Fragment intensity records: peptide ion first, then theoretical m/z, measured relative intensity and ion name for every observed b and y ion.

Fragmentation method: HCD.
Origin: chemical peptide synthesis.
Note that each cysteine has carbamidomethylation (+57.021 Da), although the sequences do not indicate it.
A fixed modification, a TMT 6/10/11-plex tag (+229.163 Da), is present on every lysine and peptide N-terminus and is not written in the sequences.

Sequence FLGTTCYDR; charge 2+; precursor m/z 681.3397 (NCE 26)
175.119: 100 y1
290.146: 3 y2
377.239: 36 b1
453.209: 2 y3
490.323: 25 b2
547.344: 9 b3
613.240: 3 y4
648.392: 11 b4
714.288: 5 y5
749.440: 13 b5
815.335: 4 y6
872.357: 29 y7
909.470: 18 b6
985.441: 36 y8
1072.533: 9 b7
1187.560: 78 b8

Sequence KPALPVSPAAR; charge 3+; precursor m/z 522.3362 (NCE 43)
175.119: 56 y1
207.627: 3 y4++
246.156: 5 y2
294.218: 46 b1++
317.193: 3 y3
342.744: 17 b2++
349.203: 3 y7++
378.263: 100 b3++
414.246: 26 y4
434.805: 77 b4++
483.331: 8 b5++
501.278: 27 y5
532.865: 17 b6++
576.381: 14 b7++
587.428: 20 b1
600.346: 12 y6
684.481: 4 b2
697.399: 52 y7
755.518: 8 b3
810.483: 5 y8
868.602: 6 b4
881.520: 4 y9
978.573: 37 y10

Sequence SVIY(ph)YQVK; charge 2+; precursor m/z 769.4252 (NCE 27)
317.202: 52 b1
376.276: 100 y1
416.271: 82 b2
475.344: 30 y2
529.355: 39 b3
603.403: 18 y3
766.466: 28 y4
772.384: 28 b4
935.448: 9 b5
1009.496: 17 y5
1063.506: 18 b6
1122.580: 26 y6
1162.575: 21 b7
1221.648: 14 y7

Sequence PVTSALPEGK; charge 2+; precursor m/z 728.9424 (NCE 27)
327.223: 1 b1
376.276: 8 y1
426.291: 36 b2
433.297: 42 y2
527.339: 17 b3
562.340: 3 y3
614.371: 15 b4
659.393: 100 y4
685.408: 30 b5
772.477: 18 y5
798.492: 61 b6
843.514: 8 y6
930.546: 11 y7
1024.588: 9 b8
1031.593: 13 y8
1130.662: 2 y9

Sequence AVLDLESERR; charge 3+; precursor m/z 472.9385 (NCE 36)
166.114: 30 y2++
175.119: 27 y1
274.151: 27 y4++
301.207: 16 b1
331.220: 6 y2
338.672: 4 y5++
395.214: 93 y6++
400.276: 36 b2
452.728: 2 y7++
509.270: 5 y8++
513.360: 18 b3
547.295: 8 y4
558.804: 7 y9++
621.848: 6 b9++
628.387: 100 b4
676.337: 4 y5
741.471: 11 b5
789.421: 3 y6
870.513: 5 b6
904.448: 2 y7
957.545: 2 b7
1086.588: 2 b8